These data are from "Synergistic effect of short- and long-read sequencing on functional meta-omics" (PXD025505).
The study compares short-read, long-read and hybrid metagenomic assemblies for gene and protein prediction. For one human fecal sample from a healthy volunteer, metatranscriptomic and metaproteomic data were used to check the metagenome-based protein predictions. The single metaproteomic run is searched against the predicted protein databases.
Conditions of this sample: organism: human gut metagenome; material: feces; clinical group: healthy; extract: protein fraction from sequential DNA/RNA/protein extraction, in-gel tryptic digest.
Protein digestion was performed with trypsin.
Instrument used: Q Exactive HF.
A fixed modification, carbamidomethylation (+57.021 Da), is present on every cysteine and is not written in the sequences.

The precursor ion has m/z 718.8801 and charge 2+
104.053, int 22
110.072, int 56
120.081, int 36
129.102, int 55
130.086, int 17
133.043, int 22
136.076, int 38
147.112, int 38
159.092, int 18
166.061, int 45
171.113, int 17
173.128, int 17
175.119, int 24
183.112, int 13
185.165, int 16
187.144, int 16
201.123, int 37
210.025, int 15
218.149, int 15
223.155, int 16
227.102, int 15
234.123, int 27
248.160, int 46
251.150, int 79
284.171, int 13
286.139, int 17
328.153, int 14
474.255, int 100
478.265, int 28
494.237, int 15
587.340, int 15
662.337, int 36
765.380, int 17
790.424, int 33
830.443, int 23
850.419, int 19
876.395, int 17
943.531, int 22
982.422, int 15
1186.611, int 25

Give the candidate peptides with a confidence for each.
IHNELGWLPETK
Reliability: high, 99%
Also possible: none

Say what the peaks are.
474.26 is y4; 251.15 is b2; 110.07 is Imm-H; 129.10 is y1-18; 248.16 is y2; 147.11 is y1; 662.34 is y11^2+; 1186.61 is y10; 830.44 is y7; 943.53 is y8; 850.42 is b7; 159.09 is Imm-W; 171.11 is internal-LG; 130.09 is y1-17; 223.16 is a2; 227.10 is internal-PE; 587.34 is y5; 494.24 is b4

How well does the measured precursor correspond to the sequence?
The computed m/z is 718.8803; the error is therefore -0.2 ppm.